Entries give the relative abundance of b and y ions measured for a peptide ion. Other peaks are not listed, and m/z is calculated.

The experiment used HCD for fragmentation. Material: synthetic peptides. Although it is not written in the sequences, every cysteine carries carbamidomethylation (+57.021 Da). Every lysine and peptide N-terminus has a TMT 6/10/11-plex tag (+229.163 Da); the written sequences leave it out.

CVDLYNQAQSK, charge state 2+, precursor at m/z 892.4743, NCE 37
376.276 <800> y1
390.201 <430> b1
463.308 <430> y2
489.269 <130> b2
591.366 <300> y3
604.296 <1000> b3
662.403 <320> y4
717.380 <360> b4
790.462 <120> y5
880.444 <260> b5
904.505 <200> y6
994.487 <240> b6
1067.568 <110> y7
1122.545 <230> b7
1180.652 <120> y8
1193.582 <110> b8
1295.679 <100> y9
1321.641 <60> b9
1394.748 <60> y10

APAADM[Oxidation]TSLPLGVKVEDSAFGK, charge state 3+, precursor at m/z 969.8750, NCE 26
301.207 <1000> b1
376.276 <83> y1
433.297 <167> y2
540.334 <83> b4
580.366 <167> y3
655.361 <417> b5
719.919 <167> y9++
738.435 <1000> y5
797.964 <167> y11++
853.462 <167> y6
903.032 <667> y13++
914.026 <167> b14++
963.560 <333> b15++
982.504 <167> y7
1003.090 <167> y15++
1028.082 <83> b16++
1053.614 <167> y16++
1081.573 <83> y8
1085.595 <833> b17++
1103.560 <83> b9
1127.132 <250> y17++
1304.209 <500> y21++

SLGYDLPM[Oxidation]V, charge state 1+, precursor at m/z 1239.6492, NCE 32
265.122 <10> y2
317.202 <70> b1
362.174 <100> y3
430.286 <70> b2
475.258 <10> y4
487.308 <80> b3
650.371 <80> b4
765.398 <1000> b5
878.482 <410> b6
975.535 <30> b7
1122.570 <10> b8

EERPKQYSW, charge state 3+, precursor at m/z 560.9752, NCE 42
205.097 <824> y1
292.129 <824> y2
322.682 <235> b3++
359.213 <1000> b1
488.255 <824> b2
549.837 <500> b5++
597.335 <294> y7++
613.867 <88> b6++
644.357 <265> b3
661.856 <882> y8++
738.914 <88> b8++
741.409 <647> b4
940.509 <147> y5
1037.562 <529> y6

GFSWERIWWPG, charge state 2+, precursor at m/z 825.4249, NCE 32
173.092 <530> y2
287.192 <70> b1
359.171 <130> y3
434.260 <50> b2
496.761 <170> b6++
521.292 <60> b3
553.303 <80> b7++
646.343 <410> b8++
707.371 <50> b4
739.383 <1000> b9++
787.909 <70> b10++
814.436 <120> y6
836.414 <60> b5
992.515 <50> b6
1216.590 <70> y9
1291.678 <80> b8
1477.758 <90> b9